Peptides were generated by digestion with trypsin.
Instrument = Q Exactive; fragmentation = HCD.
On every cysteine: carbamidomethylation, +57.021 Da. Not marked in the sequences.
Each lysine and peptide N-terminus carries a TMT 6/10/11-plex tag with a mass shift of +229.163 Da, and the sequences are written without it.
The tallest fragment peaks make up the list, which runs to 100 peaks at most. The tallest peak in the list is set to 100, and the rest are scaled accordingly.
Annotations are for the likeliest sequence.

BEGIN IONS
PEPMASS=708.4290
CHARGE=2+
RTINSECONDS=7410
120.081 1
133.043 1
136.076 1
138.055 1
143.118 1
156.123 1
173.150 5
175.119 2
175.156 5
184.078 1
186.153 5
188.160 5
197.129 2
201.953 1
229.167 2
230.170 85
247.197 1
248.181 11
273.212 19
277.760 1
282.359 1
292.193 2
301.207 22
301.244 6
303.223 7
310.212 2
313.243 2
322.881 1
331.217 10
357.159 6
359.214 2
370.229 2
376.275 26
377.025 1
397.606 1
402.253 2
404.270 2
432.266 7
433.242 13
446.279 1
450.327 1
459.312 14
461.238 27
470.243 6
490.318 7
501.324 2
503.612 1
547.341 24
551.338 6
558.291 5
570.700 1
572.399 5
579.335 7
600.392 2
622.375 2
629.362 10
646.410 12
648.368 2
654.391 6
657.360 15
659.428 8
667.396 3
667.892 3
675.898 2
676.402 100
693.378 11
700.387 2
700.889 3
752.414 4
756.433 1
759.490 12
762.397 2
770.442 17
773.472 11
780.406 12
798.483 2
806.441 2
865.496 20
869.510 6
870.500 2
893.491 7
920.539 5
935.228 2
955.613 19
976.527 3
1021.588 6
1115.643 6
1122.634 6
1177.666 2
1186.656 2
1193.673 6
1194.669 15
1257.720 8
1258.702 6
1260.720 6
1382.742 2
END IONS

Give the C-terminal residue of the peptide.
Lysine (K).

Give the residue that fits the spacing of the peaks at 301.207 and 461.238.
Peak-to-peak difference 160.031; matches cysteine (C) with carbamidomethylation, residue mass 160.031.

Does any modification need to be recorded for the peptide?
Modifications to report: none.

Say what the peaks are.
376.28	y1
490.32	y2
547.34	y3
646.41	y4
759.49	y5
955.61	y7
1115.64	y8
301.21	b1
461.24	b2
558.29	b3
657.36	b4
770.44	b5
869.51	b6
273.21	a1
433.24	a2
629.36	a4
310.21	internal PVL
357.16	internal CPV
470.24	internal CPVL
133.04	immonium C(cam)
230.17	intact tag

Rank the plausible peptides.
ACPVLVGNK 0.99

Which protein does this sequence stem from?
Prolyl 4-hydroxylase subunit alpha-1 (P4HA1, P13674), residues 502 to 510.

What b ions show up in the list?
b1, b2, b3, b4, b5 and b6.

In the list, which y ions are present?
y1, y2, y3, y4, y5, y7 and y8.

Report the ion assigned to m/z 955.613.
m/z 955.613 is identified as y7, representing the last 7 residues (PVLVGNK), charge 1+.